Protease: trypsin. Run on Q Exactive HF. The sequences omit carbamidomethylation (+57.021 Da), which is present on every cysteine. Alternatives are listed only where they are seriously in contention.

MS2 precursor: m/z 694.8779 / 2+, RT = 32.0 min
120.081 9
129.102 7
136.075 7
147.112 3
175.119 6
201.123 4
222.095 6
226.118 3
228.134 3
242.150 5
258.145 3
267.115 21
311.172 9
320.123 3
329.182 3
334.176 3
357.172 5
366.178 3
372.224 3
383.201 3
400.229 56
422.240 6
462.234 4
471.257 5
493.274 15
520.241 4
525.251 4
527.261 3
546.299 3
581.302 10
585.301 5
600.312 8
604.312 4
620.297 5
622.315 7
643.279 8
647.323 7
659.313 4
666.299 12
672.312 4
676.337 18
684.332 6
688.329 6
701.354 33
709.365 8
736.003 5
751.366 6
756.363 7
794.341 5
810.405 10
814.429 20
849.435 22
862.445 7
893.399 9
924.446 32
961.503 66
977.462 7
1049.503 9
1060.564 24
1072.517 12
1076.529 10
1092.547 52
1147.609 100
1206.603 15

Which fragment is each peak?
y1 +R = 175.119, y3 +PQ = 400.229, y6 +SVD = 701.354, y7 +I = 814.429, y8 +F = 961.503, y9 +V = 1060.564, y10 +S = 1147.609, b2 +IQ = 242.150, b3 +S = 329.182, y3-NH3 = 383.201, y6-NH3 = 684.332, b3-H2O = 311.172, internal-IS = 201.123, internal-PQ = 226.118, internal-SVF = 334.176, internal-QSVF = 462.234, imm F = 120.081

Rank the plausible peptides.
IQSVFISVDPQR
Match probability: 99%
Competing matches: none in contention